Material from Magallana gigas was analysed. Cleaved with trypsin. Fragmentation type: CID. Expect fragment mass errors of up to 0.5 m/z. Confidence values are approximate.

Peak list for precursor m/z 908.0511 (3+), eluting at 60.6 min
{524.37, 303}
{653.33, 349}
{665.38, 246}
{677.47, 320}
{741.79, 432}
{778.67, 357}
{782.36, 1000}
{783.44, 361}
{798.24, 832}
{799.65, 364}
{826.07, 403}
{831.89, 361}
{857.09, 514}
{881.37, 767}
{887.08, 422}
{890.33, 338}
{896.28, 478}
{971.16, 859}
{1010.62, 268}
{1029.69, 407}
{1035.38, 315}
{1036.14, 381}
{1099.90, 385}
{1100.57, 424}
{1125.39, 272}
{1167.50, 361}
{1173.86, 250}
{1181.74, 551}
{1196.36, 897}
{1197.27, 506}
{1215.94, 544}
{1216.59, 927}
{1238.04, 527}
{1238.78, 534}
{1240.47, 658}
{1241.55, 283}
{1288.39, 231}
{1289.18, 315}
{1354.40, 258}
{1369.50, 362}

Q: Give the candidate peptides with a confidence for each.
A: KYPM[Oxidation]EPM[Oxidation]EEWEDDEVEEYITK
Confidence: confident, 99%

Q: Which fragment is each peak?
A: 524.37 is y4 | 653.33 is y5 | 782.36 is y6 | 881.37 is y7 | 1010.62 is y8 | 1125.39 is y9 | 1240.47 is y10 | 1369.50 is y11 | 778.67 is y12++ | 1029.69 is y16++ | 1167.50 is y18++ | 1215.94 is y19++ | 665.38 is b5 | 677.47 is b10++ | 741.79 is b11++ | 799.65 is b12++ | 857.09 is b13++ | 971.16 is b15++ | 1035.38 is b16++ | 1099.90 is b17++ | 1181.74 is b18++ | 1238.04 is b19++ | 1288.39 is b20++ or y20-H2O++ | 783.44 is y6 13C | 1241.55 is y10 13C

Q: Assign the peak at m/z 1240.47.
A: m/z: 1240.47 | Ion: y10 | Description: the last 10 residues (DDEVEEYITK), charge 1+

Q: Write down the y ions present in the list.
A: y4, y5, y6, y7, y8, y9, y10, y11, y12, y16, y18 and y19.

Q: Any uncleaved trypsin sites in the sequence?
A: It contains 1, located after K1.

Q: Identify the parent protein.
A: Protein disulfide-isomerase (CGI_10019057, K1QCC9), residues 463 to 483 (not unique: other genes encoding it, 6).